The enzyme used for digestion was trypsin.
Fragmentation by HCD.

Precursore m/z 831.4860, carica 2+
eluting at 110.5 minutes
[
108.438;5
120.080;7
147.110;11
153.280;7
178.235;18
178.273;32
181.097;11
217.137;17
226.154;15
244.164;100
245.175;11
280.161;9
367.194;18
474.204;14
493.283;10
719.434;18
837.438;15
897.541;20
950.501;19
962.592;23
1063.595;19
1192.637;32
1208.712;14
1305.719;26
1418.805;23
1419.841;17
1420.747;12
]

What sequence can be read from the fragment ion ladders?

The precursor ion (m/z 831.4860, charge 2+) has a neutral mass of 1660.957 Da.

y ladder, read from the C-terminal end, beginning with water plus a proton (19.018):
y1 147.110: +128.092 = K
y2 244.164: +97.054 = P
y? 962.592: +718.428 = residues left unassigned
Mass difference, last y ion to MH+: 699.37 = residues left unassigned

Stepping through the b ions from the N-terminus, beginning from a proton (1.007):
b? 474.204: +473.197 = residues left unassigned
b? 837.438: +363.234 = residues left unassigned
b? 1063.595: +226.157 = perhaps L/I + L/I
b? 1192.637: +129.042 = E
b? 1305.719: +113.082 = L/I
b? 1418.805: +113.086 = L/I
Beyond the last b ion, up to the whole peptide (MH+, less water): 225.15 = possibly K + P (order not shown)

Given the precursor mass, the b ion at 474.204 and the y ion at 962.592 break bonds that are 226.18 apart: perhaps L/I + L/I
Given the precursor mass, the b ion at 837.438 and the y ion at 962.592 break bonds that are 137.06 apart: H

Combined: [gap 473.197][gap 226.18]H[gap 226.157]ELLPK. These steps give only the mass of each gap. L stands for leucine or isoleucine, which have the same mass.

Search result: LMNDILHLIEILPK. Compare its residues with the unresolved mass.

473.197 Da is LMND, whose residues add up to 473.194.
226.18 Da is IL, whose residues add up to 226.168.
226.157 Da is LI, whose residues add up to 226.168.
Whole peptide: calculated 1660.959 Da, measured 1660.957.

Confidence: 0.99
Interpreted peaks: 147.110 [y1] | 217.137 [a2] | 226.154 [y2-H2O] | 244.164 [y2] | 474.204 [b4] | 837.438 [b7] | 950.501 [b8] | 962.592 [y8] | 1063.595 [b9] | 1192.637 [b10] | 1305.719 [b11] | 1418.805 [b12]